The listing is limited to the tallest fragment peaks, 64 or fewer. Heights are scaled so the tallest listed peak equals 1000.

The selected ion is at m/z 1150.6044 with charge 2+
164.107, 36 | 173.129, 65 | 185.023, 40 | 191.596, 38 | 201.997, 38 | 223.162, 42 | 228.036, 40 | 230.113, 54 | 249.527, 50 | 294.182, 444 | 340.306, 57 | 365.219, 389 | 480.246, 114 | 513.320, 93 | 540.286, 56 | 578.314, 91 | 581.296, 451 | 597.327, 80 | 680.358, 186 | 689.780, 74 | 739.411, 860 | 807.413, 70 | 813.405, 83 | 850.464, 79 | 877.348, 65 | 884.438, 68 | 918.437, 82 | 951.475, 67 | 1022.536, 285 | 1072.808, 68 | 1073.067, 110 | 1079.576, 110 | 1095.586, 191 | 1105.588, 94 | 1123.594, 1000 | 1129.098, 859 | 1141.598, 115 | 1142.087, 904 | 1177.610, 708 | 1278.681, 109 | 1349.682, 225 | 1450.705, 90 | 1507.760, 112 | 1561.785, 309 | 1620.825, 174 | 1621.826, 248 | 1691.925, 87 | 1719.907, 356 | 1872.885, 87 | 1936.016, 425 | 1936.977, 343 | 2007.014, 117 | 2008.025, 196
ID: (+43.01)-IRLSPEPWTPETGLVTDAFK (0.99)
Mods: carbamylation on the N-terminus | Elemental formula: C105H162N26O32 | Backbone bonds with an ion: 12 of 19 | Protein: Fatty acid CoA ligase Acsl3 (ACSL3, O95573) | Protein's organism: Homo sapiens | Precursor neutral mass: 2299.194 Da | Order not shown by the fragments: I1-S4, P5-E6, P7-W8, P10-E11, F19-K20
Annotation:
m/z 294.182: y2+
m/z 365.219: y3+
m/z 480.246: y4+
m/z 581.296: y5+
m/z 680.358: y6+
m/z 850.464: y8+
m/z 1177.610: y11+
m/z 1278.681: y12+
m/z 1561.785: y14+
m/z 513.320: b4+
m/z 739.411: b6+
m/z 1022.536: b8+
m/z 1123.594: b9+
m/z 1349.682: b11+
m/z 1450.705: b12+
m/z 1507.760: b13+
m/z 1620.825: b14+
m/z 1719.907: b15+
m/z 1936.016: b17+
m/z 2007.014: b18+
m/z 1105.588: b9-H2O+
m/z 1141.598: precursor-H2O++
m/z 1142.087: precursor-NH3++
m/z 597.327: int PETGLV
m/z 1621.826: b14+ M+1
m/z 2008.025: b18+ M+1

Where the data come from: The sample was sourced from Homo sapiens. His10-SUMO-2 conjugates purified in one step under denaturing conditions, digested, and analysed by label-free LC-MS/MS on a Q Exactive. Experimental condition: strain: U2OS; treatment: hydroxyurea; time: 2 h; extract: His10-SUMO-2 conjugate purification (denaturing). Digested with trypsin. The peptide ions were fragmented by HCD.